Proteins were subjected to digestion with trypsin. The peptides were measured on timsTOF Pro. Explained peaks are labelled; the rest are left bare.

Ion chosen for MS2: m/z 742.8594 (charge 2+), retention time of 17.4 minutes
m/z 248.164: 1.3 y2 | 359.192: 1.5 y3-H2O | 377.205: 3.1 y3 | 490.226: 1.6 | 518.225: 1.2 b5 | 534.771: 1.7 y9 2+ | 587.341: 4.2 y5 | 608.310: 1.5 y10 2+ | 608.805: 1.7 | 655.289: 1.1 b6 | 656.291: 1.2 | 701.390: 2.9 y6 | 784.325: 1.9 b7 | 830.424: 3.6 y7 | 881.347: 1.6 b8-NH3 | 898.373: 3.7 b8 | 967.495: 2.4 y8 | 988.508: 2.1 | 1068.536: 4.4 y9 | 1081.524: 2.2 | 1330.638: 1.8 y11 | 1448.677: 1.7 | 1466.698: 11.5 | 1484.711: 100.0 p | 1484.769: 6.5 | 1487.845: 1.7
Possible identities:
* GPDFTHENPLETK (confident)
Modifications: none; Calculated monoisotopic mass: 1483.6943 Da; Share of listed intensity explained: 82%; Bond coverage: 9 of 12; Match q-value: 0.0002; Neutral mass: 1483.704 Da; Order taken from the database: G1-P2, P9-L10, T12-K13